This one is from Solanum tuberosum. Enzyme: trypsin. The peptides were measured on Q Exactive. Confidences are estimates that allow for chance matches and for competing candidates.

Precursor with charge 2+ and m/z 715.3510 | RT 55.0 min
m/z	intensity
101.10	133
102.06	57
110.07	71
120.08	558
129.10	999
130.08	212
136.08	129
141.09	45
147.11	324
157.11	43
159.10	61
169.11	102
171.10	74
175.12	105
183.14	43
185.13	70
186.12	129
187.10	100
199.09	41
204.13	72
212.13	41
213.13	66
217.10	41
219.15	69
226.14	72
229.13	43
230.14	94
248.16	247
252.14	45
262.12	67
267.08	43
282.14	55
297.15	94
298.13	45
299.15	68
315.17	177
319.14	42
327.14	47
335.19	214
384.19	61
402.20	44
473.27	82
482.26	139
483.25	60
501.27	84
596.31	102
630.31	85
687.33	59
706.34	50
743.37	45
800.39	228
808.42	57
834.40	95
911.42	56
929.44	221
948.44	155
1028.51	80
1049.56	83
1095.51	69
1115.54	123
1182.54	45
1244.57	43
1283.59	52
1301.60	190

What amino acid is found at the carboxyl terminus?
Lysine, K.

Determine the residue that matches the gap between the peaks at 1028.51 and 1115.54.
The observed gap, 87.03, agrees with the residue mass of serine (S), 87.03.

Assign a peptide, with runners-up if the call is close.
KGESVEGFNFSTK
Chance of being right: 99%

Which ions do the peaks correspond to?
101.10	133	unknown
102.06	57	unknown
110.07	71	unknown
120.08	558	imm F
129.10	999	y1-H2O+
130.08	212	unknown
136.08	129	unknown
141.09	45	unknown
147.11	324	y1+
157.11	43	unknown
159.10	61	unknown
169.11	102	unknown
171.10	74	unknown
175.12	105	unknown
183.14	43	unknown
185.13	70	unknown
186.12	129	unknown
187.10	100	unknown
199.09	41	unknown
204.13	72	unknown
212.13	41	unknown
213.13	66	unknown
217.10	41	unknown
219.15	69	unknown
226.14	72	unknown
229.13	43	unknown
230.14	94	unknown
248.16	247	y2+
252.14	45	unknown
262.12	67	internal FN
267.08	43	unknown
282.14	55	unknown
297.15	94	b3-H2O+
298.13	45	unknown
299.15	68	unknown
315.17	177	unknown
319.14	42	internal GFN
327.14	47	unknown
335.19	214	y3+
384.19	61	b4-H2O+
402.20	44	b4+
473.27	82	a5+
482.26	139	y4+
483.25	60	unknown
501.27	84	b5+
596.31	102	y5+
630.31	85	b6+
687.33	59	b7+
706.34	50	parent-H2O++
743.37	45	y6+
800.39	228	y7+
808.42	57	unknown
834.40	95	b8+
911.42	56	y8-H2O+
929.44	221	y8+
948.44	155	b9+
1028.51	80	y9+
1049.56	83	unknown
1095.51	69	b10+
1115.54	123	y10+
1182.54	45	b11+
1244.57	43	y11+
1283.59	52	b12+
1301.60	190	y12+